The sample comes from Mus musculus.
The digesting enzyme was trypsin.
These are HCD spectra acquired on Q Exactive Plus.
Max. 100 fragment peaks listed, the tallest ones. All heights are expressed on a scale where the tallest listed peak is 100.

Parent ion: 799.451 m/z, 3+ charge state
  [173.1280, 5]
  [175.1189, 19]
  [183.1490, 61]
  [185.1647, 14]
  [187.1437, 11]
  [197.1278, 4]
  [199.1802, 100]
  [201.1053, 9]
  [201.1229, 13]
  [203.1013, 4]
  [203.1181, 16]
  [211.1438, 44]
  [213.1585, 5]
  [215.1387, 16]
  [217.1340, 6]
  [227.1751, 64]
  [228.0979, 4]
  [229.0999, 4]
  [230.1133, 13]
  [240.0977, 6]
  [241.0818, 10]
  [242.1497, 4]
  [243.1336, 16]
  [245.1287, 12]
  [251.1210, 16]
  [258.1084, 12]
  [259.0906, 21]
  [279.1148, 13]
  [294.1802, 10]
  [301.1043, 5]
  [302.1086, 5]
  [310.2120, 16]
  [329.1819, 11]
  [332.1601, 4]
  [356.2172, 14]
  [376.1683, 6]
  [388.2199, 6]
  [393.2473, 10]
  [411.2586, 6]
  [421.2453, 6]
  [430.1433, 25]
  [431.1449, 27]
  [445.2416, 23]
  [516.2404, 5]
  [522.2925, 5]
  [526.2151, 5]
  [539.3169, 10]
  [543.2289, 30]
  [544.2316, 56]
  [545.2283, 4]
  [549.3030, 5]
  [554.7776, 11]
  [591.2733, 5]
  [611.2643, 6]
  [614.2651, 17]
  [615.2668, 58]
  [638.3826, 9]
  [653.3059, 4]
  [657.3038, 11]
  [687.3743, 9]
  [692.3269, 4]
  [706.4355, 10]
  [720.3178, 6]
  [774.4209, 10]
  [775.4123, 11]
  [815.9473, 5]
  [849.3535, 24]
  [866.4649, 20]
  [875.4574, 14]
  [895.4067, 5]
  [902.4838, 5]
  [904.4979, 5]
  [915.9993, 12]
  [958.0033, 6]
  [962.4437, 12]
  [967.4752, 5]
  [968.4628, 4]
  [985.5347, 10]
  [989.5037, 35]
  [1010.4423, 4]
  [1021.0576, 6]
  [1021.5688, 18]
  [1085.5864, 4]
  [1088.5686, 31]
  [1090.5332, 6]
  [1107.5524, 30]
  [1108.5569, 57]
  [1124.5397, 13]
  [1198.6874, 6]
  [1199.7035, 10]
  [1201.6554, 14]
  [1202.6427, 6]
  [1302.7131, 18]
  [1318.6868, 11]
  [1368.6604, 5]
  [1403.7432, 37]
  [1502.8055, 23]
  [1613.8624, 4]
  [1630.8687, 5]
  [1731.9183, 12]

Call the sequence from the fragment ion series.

Precursor: m/z 799.451; charge: 3+; neutral mass: 2395.331 Da.

Reading the y ions from the C-terminus, with water plus a proton (19.018) as the start:
y ion 388.2199: +369.2021 = a stretch of undetermined residues
y ion 445.2416: +57.0217 = G
y ion 687.3743: +242.1327 = possibly E + L/I, or K + N (order not shown)
y ion 774.4209: +87.0466 = S
y ion 875.4574: +101.0365 = T
y ion 989.5037: +114.0463 = N
y ion 1088.5686: +99.0649 = V
y ion 1201.6554: +113.0868 = L/I
y ion 1302.7131: +101.0577 = T
y ion 1403.7432: +101.0301 = T
y ion 1502.8055: +99.0623 = V
y ion 1630.8687: +128.0632 = Q
y ion 1731.9183: +101.0496 = T
From: last y ion; to: whole peptide (MH+); difference: 664.42 = a stretch of undetermined residues

Stepping through the b ions from the N-terminus, beginning from a proton (1.007):
b2 227.1751: +226.1678 = perhaps L/I + L/I
b3 356.2172: +129.0421 = E

The complement of y 1731.9183 lies 309.21 from b 356.2172: a stretch of undetermined residues

Combined: [gap 226.1678]E[gap 309.21]TQVTTLVNTS[gap 242.1327]G[gap 369.2021]. These steps give only the mass of each gap. L = Leu or Ile.

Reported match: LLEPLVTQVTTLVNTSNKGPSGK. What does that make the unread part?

- LL: calculated 226.168, observed 226.1678
- PLV: calculated 309.205, observed 309.21
- NK: calculated 242.138, observed 242.1327
- PSGK: calculated 369.201, observed 369.2021
Its calculated mass is 2395.332 Da, and the precursor gives 2395.331.

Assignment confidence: 99%
Fragment assignments: a2 199.1802, b2 227.1751, internal PLV 310.2120, internal VTQ 329.1819, b3 356.2172, y4 388.2199, internal PLVT 411.2586, y5 445.2416, internal PLVTQ 539.3169, internal PLVTQV 638.3826, y7 687.3743, y8 774.4209, y16 2+ 815.9473, y17 2+ 866.4649, y9 875.4574, y18 2+ 915.9993, y10 989.5037, y20 2+ 1021.0576, y21 2+ 1085.5864, y11 1088.5686, y12 1201.6554, y13 1302.7131, y14 1403.7432, y15 1502.8055, y16-NH3 1613.8624, y16 1630.8687, y17 1731.9183